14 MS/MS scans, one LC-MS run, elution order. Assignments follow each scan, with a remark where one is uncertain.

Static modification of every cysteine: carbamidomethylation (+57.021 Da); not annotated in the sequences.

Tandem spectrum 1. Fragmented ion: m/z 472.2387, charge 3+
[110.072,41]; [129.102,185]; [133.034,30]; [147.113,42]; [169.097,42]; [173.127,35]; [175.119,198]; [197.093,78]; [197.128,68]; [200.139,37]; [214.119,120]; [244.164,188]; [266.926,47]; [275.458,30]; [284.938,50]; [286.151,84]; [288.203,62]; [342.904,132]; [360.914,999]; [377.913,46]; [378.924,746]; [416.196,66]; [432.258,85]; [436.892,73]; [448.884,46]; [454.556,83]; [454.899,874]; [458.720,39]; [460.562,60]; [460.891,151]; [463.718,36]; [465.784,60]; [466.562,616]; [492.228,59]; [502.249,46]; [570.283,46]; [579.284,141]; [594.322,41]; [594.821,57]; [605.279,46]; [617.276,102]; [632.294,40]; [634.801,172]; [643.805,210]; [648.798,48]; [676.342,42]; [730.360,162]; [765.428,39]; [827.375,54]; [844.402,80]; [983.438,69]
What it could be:
  KEIQGFIEKER plus a calcium ion in place of two protons (+37.947 Da), site not determined (prob. 90%)
Marked peaks:
ion	m/z
y1	175.12
y2-H2O	286.15
y3	432.26
prec-NH3^3+	466.56
b8^2+	492.23
y9-H2O^2+	570.28
y9^2+	579.28
y10-H2O^2+	634.80
y10^2+	643.81
b8	983.44

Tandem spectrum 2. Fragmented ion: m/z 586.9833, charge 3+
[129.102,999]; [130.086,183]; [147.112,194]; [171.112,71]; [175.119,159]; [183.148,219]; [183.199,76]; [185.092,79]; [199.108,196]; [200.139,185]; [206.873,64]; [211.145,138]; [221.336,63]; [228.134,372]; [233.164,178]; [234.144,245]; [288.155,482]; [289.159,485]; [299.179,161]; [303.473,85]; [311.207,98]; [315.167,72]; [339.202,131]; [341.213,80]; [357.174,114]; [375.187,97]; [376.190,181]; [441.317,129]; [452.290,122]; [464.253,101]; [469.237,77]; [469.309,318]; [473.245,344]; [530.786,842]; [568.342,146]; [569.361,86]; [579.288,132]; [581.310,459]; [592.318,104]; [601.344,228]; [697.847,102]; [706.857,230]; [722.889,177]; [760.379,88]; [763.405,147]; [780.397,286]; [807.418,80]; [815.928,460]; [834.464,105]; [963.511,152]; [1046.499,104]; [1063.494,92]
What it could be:
  KADQN[Deamidated]GGIRLETQLSK (prob. 90%)
  KADQ[Deamidated]NGGIRLETQLSK (prob. 5%)
Same sequence; the site is what is uncertain.
PTMs: deamidation on N5
Monoisotopic mass: 1757.9272 Da
Explained intensity: 42%
Marked peaks for the leading candidate:
ion	m/z
y1-H2O	129.10
y1-NH3	130.09
y1	147.11
b2	200.14
int(GGI)	228.13
y2	234.14
b3	315.17
prec-NH3^3+	581.31
y11^2+	601.34
b13-H2O^2+	697.85
b13^2+	706.86
y13^2+	722.89
b14^2+	763.41
y14^2+	780.40
y15-NH3^2+	807.42
y15^2+	815.93

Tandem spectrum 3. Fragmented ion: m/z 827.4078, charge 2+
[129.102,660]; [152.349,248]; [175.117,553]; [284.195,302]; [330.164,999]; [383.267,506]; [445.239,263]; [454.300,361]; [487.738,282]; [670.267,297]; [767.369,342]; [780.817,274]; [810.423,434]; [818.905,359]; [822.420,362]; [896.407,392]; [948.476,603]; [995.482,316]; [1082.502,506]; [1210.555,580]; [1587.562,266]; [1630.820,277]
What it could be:
  TDLIQSVEFSDRDK via the M+1 peak (prob. 90%)
PTMs: none
Monoisotopic mass: 1651.8053 Da
Explained intensity: 41%
Marked peaks:
ion	m/z
y1-H2O	129.10
b3	330.16
y6	767.37
y7	896.41
y8	995.48
y9	1082.50
y10	1210.56

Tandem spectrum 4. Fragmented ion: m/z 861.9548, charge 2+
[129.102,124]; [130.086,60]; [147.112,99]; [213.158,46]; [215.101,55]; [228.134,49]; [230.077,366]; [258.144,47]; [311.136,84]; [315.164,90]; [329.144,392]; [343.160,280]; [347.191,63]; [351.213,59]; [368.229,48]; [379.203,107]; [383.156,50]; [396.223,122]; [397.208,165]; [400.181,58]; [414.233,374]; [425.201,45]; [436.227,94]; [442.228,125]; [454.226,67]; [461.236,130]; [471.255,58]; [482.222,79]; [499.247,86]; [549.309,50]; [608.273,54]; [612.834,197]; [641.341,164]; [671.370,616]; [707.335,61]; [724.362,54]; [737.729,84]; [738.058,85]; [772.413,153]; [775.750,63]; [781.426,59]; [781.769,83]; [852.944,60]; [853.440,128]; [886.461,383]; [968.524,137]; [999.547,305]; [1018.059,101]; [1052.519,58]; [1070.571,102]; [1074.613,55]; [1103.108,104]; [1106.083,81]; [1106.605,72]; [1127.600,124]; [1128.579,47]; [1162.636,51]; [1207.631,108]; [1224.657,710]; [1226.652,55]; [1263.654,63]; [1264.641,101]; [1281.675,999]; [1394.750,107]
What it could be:
  VN[Deamidated]NIGPGAINTPINAEK (prob. 98%)
PTMs: deamidation on N2
Monoisotopic mass: 1721.8948 Da
Explained intensity: 79%
Marked peaks:
ion	m/z
y1-H2O	129.10
y1-NH3	130.09
y1	147.11
b2	215.10
int(NI)	228.13
int(N[Deamidated]N)	230.08
y2-H2O	258.14
b3-H2O	311.14
b3	329.14
int(N[Deamidated]NI)	343.16
y3	347.19
int(PINA)	396.22
int(N[Deamidated]NIG)	400.18
a4	414.23
b4-NH3	425.20
b4	442.23
y4	461.24
a5	471.26
b5-NH3	482.22
b5	499.25
y12^2+	612.83
y13^2+	641.34
y6	671.37
b8-NH3	707.34
b8	724.36
y7	772.41
prec-H2O^2+	852.94
prec-NH3^2+	853.44
y8	886.46
y9	999.55
b11	1052.52
y10	1070.57
y11	1127.60
y12-NH3	1207.63
y12	1224.66
y13-H2O	1263.65
y13-NH3	1264.64
y13	1281.68
y14	1394.75

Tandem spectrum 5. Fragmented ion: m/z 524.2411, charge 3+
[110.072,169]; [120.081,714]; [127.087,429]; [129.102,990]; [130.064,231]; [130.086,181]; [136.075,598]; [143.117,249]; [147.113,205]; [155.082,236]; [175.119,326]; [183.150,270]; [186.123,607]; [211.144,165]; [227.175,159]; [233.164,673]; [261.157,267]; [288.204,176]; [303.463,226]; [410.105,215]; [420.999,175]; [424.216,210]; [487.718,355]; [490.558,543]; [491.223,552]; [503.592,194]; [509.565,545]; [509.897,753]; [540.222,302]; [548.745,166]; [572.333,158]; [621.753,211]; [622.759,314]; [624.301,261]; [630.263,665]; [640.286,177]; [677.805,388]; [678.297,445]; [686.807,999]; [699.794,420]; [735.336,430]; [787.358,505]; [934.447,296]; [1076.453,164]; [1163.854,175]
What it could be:
  TPLYDVYKEYGGK, carrying a calcium ion in place of two protons (+37.947 Da) at an undetermined site (prob. 90%)
Marked peaks:
ion	m/z
y1-H2O	129.10
y1-NH3	130.09
imm(Y)	136.08
y1	147.11
y2-H2O	186.12
y3	261.16
y4	424.22
y12^3+	490.56
y8^2+	491.22
y9-NH3^2+	540.22
y9^2+	548.75
y10-NH3^2+	621.75
y10^2+	630.26
y11-H2O^2+	677.81
y11-NH3^2+	678.30
y11^2+	686.81
y12^2+	735.34

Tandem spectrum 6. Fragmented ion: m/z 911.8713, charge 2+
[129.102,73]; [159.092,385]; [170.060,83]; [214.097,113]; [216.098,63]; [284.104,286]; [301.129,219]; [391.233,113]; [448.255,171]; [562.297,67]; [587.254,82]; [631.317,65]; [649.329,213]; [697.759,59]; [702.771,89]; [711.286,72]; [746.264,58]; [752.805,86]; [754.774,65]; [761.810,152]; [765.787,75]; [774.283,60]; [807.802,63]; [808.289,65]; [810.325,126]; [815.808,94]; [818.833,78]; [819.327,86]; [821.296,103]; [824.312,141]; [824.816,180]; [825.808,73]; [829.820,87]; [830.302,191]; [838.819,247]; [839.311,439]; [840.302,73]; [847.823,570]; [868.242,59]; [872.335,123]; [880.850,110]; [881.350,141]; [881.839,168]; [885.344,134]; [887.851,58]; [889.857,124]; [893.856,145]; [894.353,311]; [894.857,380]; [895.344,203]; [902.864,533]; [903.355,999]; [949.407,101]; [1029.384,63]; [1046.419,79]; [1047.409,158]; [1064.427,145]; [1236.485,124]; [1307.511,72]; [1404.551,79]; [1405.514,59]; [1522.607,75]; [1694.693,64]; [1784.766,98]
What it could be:
  WNTNAGDDYVSNGPFK with a calcium ion in place of two protons (+37.947 Da); the site is not settled (prob. 90%)
Marked peaks:
ion	m/z
y1-H2O	129.10
imm(W)	159.09
int(NT)	216.10
b2-NH3	284.10
b2	301.13
y3	391.23
y4	448.26
y5	562.30
b5	587.25
y6-H2O	631.32
y6	649.33
y13-NH3^2+	702.77
y13^2+	711.29
y14-H2O^2+	752.81
y14^2+	761.81
y15-NH3^2+	810.33
y15^2+	818.83
prec-H2O^2+	902.86
prec-NH3^2+	903.36
y9-H2O	1046.42
y9-NH3	1047.41
y9	1064.43
y11	1236.49
y12	1307.51
y13-NH3	1404.55
y14	1522.61

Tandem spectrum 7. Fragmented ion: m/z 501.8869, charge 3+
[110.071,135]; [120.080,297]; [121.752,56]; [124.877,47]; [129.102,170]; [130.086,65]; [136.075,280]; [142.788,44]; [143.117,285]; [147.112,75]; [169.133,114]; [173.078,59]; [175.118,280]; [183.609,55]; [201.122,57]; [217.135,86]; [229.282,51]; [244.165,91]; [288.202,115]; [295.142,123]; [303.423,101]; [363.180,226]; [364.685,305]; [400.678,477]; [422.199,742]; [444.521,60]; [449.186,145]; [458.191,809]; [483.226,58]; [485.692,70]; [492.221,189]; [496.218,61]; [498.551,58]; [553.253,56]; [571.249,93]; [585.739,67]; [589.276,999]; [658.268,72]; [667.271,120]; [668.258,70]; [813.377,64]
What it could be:
  GLYLSIDDPEGMR with a calcium ion in place of two protons (+37.947 Da); the site is not settled (prob. 90%)
Marked peaks:
ion	m/z
imm(Y)	136.08
a2	143.12
y1	175.12
y5^2+	295.14
y3	363.18
y4	492.22
y10^2+	585.74
y5	589.28
y11-H2O^2+	658.27
y11^2+	667.27

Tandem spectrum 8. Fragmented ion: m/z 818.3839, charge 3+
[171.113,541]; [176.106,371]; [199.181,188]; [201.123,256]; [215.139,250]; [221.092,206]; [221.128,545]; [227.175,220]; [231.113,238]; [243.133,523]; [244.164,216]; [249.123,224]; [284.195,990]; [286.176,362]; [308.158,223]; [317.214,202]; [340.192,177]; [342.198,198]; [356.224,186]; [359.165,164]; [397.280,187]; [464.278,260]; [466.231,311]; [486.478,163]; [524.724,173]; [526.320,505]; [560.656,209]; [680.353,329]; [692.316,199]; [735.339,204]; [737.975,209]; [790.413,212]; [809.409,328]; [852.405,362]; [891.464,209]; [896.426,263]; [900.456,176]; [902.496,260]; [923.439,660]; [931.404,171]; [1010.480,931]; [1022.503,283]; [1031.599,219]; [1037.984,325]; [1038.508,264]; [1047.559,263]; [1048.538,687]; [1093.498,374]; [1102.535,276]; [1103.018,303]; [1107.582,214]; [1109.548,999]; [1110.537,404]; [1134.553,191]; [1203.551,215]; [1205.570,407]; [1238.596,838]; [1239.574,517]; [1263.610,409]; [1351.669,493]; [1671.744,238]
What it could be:
  FTEGAFKN[Deamidated]WGYEVAEKEFGDK (prob. 55%)
  FTEGAFKNWGYEVAEKEFGDK via the M+1 peak (prob. 25%)
  other (prob. 20%)
The extra dalton could be deamidation or an isotope peak.
Marked peaks for the leading candidate:
ion	m/z
a2	221.13
b2-H2O	231.11
b2	249.12
y4	466.23
y7	852.41
b8	896.43
y8	923.44
y9	1022.50
y18^2+	1038.51
y19^2+	1103.02
y10-NH3	1134.55

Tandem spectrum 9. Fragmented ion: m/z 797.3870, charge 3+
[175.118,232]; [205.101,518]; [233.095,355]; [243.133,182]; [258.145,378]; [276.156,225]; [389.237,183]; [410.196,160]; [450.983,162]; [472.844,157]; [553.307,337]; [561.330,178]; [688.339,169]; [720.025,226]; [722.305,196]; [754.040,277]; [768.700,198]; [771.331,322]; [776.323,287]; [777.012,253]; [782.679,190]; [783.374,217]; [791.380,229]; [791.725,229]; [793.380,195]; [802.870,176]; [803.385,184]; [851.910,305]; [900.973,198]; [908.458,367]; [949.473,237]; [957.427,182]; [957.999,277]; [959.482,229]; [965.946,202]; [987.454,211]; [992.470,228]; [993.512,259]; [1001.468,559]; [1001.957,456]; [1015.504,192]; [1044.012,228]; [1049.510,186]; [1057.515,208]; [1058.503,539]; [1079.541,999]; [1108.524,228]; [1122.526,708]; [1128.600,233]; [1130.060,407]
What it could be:
  MTDGAVLVTTSTDRDMITALEK, carrying a sodium ion in place of a proton (+21.982 Da) at an undetermined site (prob. 90%)
Marked peaks:
ion	m/z
a2	205.10
b2	233.10
int(LE)	243.13
y2-H2O	258.15
y2	276.16
y3	389.24
y5	561.33
b7	688.34
y20^3+	720.03
prec-H2O^3+	791.38
prec-NH3^3+	791.73
y14-H2O^2+	793.38
y15^2+	851.91
y16^2+	908.46
y17-NH3^2+	949.47
b18-NH3^2+	957.43
y17^2+	958.00
b18^2+	965.95
b19-H2O^2+	992.47
y18^2+	993.51
b19^2+	1001.47
b20-NH3^2+	1049.51
b11-H2O	1058.50
y20^2+	1079.54
b21^2+	1122.53
y21^2+	1130.06

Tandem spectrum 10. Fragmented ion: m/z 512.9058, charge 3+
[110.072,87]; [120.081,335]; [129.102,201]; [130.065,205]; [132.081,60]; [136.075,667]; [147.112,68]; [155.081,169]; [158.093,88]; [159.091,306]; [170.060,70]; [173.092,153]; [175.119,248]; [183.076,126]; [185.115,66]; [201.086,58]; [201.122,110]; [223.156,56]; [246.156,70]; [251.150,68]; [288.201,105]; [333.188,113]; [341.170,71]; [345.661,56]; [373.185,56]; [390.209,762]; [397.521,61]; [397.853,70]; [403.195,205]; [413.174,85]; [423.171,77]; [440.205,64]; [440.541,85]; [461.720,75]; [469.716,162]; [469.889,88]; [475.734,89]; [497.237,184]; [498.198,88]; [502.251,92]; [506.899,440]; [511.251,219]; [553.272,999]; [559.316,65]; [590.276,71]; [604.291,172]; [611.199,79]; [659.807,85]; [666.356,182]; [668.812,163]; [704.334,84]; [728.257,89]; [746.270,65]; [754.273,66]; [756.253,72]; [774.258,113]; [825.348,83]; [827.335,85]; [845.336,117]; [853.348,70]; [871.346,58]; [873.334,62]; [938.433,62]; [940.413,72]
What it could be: unidentified

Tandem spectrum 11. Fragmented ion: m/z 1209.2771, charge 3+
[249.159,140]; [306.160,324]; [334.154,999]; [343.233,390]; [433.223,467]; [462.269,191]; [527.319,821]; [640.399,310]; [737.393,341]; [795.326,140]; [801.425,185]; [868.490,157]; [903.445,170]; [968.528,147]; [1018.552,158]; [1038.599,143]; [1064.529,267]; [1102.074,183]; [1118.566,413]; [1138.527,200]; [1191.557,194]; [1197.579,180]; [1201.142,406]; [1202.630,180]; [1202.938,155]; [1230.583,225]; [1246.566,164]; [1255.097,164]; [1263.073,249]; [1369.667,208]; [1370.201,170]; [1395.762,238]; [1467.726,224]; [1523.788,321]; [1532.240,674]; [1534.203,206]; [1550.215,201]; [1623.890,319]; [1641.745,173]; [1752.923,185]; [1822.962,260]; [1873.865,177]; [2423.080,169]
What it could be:
  WFVKPNDEVDEDDVLAEVQNDKAVVEIPSPVK via the M+2 peak (prob. 85%)
  other (prob. 15%)
PTMs: none
Monoisotopic mass: 3622.8043 Da
Explained intensity: 51%
Marked peaks:
ion	m/z
a2	306.16
b2	334.15
y3	343.23
b3	433.22
y5	527.32
y6	640.40
b13^2+	795.33
y8	868.49
y18^2+	968.53
y10	1038.60
y29^3+	1064.53
prec-NH3^3+	1202.94
b10	1230.58
b24-H2O^2+	1369.67
y13	1395.76
y28^2+	1532.24
y17	1822.96

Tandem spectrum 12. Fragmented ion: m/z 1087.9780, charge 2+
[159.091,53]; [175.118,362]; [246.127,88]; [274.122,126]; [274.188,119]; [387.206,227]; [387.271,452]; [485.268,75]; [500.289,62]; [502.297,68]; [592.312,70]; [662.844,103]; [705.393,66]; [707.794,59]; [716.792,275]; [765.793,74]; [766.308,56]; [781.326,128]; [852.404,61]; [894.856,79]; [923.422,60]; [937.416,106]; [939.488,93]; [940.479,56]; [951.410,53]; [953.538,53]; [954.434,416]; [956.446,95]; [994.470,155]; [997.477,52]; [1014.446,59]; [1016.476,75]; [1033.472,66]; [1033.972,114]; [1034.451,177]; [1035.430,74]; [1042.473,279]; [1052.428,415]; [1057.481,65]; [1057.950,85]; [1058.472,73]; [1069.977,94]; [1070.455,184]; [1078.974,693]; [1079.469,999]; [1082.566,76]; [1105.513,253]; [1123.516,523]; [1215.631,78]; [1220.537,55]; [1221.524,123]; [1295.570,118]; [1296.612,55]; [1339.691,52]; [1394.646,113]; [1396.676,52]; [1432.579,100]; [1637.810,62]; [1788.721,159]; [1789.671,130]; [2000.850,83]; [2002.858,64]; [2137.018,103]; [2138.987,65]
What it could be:
  CLLIAGDVGDEAFCNDIVR and a calcium ion in place of two protons (+37.947 Da), position not fixed by the fragments (prob. 90%)
Marked peaks:
ion	m/z
y1	175.12
a2	246.13
b2	274.12
y2	274.19
b3	387.21
y3	387.27
y4-NH3	485.27
b4	500.29
y4	502.30
y13-NH3^2+	765.79
b7	781.33
y7	923.42
b9	937.42
y17^2+	951.41
y8	994.47
b10	1052.43
prec-H2O^2+	1078.97
prec-NH3^2+	1079.47
y9-H2O	1105.51
y9	1123.52
y10-H2O	1220.54
y10-NH3	1221.52
y11	1295.57
y12	1394.65
b16	1788.72
b18	2000.85

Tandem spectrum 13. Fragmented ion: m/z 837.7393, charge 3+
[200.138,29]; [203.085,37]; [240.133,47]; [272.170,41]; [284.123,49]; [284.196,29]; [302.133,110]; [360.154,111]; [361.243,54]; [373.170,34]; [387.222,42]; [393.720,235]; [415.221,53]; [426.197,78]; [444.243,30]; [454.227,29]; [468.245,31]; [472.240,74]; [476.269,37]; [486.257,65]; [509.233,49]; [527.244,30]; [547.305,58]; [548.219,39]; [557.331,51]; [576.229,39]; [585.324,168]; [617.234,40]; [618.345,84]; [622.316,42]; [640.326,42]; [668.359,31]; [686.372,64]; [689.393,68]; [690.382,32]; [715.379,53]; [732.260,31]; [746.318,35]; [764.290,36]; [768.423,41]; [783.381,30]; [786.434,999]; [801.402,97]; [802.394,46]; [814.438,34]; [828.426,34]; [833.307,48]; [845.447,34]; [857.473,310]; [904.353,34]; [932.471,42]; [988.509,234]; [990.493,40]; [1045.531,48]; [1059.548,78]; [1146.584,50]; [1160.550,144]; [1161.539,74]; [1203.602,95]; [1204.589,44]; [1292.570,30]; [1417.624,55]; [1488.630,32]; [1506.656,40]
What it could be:
  VSDLGITDPFDM[Oxidation]GSAMAPAAADTIK via the M+1 peak (prob. 90%)
PTMs: oxidation on M12
Monoisotopic mass: 2509.1716 Da
Explained intensity: 77%
Marked peaks:
ion	m/z
int(AM)	203.09
int(APA)	240.13
b3-H2O	284.12
int(LGI)	284.20
b3	302.13
int(DPF)	360.15
y3	361.24
int(SDLG)	373.17
a4	387.22
y8^2+	393.72
b4	415.22
int(PAAAD)	426.20
a5	444.24
b5-H2O	454.23
b5	472.24
y4	476.27
y10-NH3^2+	486.26
int(PAAADT)	527.24
y5	547.31
a6	557.33
b6	585.32
y6	618.35
b7-H2O	668.36
b7	686.37
y7	689.39
y8-H2O	768.42
b8-H2O	783.38
y8	786.43
b8	801.40
y9	857.47
y10	988.51
b10	1045.53
y11	1059.55
y12	1146.58
b11	1160.55
y13	1203.60

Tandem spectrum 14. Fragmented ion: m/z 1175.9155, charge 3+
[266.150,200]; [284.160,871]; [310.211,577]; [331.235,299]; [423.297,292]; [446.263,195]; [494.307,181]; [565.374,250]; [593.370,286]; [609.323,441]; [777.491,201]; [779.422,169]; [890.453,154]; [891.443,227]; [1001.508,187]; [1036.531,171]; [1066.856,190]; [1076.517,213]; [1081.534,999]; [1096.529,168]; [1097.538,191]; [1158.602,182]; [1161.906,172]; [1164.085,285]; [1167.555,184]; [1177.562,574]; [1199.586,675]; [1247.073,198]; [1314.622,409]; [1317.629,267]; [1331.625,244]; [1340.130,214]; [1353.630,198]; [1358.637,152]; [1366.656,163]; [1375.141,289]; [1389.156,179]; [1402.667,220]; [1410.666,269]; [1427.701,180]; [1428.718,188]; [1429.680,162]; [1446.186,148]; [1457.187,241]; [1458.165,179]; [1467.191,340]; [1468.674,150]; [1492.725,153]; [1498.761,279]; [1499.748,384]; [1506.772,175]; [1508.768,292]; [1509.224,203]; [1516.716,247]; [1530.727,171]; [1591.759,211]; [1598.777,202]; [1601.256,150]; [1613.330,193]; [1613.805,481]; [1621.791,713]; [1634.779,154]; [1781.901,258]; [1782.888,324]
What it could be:
  SPVPIVLAASVEEQGQTPSVAIDYEQAVYDAIK, carrying a calcium ion in place of two protons (+37.947 Da) at an undetermined site (prob. 40%)
  other (prob. 60%)
Marked peaks:
ion	m/z
b3-H2O	266.15
b3	284.16
int(VPI)	310.21
y3	331.24
int(PIVL)	423.30
y4	446.26
a6	565.37
b6	593.37
y5	609.32
b8	777.49
y7	779.42
y8-NH3	890.45
y16^2+	891.44
y9	1036.53
y30^3+	1081.53
y10	1199.59
y11	1314.62
y25^2+	1375.14
y26^2+	1410.67
y12	1427.70
y27-H2O^2+	1458.17
y27^2+	1467.19
y13	1498.76
y28^2+	1516.72
y30^2+	1621.79
y16	1781.90

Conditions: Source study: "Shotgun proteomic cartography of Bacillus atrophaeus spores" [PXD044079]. The biological material was derived from Bacillus atrophaeus ATCC 9372. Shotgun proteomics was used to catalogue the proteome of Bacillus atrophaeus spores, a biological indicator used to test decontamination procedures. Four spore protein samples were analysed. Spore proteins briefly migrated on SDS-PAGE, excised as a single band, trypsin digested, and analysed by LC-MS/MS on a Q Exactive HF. Sample details: strain: ATCC 9372; material: spores; extract: SDS-PAGE single band, trypsin digest. Peptides were produced with trypsin as the protease. MS instrument: Q Exactive HF.